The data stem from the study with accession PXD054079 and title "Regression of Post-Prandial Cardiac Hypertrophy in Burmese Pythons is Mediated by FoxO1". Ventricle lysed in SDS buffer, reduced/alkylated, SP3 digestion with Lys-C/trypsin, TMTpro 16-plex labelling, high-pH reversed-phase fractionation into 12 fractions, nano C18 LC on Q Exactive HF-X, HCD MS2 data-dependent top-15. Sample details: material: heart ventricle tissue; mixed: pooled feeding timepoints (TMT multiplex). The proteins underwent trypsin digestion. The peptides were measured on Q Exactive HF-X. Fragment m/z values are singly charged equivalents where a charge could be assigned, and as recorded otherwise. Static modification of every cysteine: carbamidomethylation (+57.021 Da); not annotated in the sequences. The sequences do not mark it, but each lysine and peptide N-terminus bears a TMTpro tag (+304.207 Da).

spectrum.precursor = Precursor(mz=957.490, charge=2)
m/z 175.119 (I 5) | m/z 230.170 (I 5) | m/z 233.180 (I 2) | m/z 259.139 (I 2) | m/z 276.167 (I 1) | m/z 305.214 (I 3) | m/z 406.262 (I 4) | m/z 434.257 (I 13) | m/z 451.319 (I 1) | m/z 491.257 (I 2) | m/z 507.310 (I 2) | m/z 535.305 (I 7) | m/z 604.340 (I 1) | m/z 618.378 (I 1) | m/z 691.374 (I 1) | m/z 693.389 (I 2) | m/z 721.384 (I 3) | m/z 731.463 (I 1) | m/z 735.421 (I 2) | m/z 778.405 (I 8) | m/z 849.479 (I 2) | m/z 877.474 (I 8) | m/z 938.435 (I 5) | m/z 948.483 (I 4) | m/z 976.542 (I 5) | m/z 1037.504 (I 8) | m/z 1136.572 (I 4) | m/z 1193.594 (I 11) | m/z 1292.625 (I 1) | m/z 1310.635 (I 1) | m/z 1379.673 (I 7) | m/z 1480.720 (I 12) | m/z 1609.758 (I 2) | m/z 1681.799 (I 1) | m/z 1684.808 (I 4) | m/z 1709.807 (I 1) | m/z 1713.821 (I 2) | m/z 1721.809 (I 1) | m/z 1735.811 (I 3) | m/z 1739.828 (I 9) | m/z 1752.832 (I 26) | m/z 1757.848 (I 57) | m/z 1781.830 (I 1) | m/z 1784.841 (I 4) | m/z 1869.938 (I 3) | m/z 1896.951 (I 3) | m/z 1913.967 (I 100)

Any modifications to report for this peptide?
Modifications to report: none.

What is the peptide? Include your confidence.
ETWGVVCSSLSQTR
Reliability: confident, 99%
Alternative assignments: none close

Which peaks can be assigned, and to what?
175.119 = y1, 259.139 = y2-NH3, 276.167 = y2, 305.214 = cleaved tag, 406.262 = a1, 434.257 = b1, 491.257 = y4, 507.310 = a2, 535.305 = b2, 604.340 = y5, 691.374 = y6, 693.389 = a3, 721.384 = b3, 778.405 = b4, 849.479 = a5, 877.474 = b5, 938.435 = y8, 948.483 = precursor-H2O^2+, 976.542 = b6, 1037.504 = y9, 1136.572 = b7, 1193.594 = y11, 1292.625 = b9-H2O, 1310.635 = b9, 1379.673 = y12, 1480.720 = y13, 1913.967 = precursor

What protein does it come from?
Titin (TTN, A0A9F5I8Y1), residues 16944 to 16957.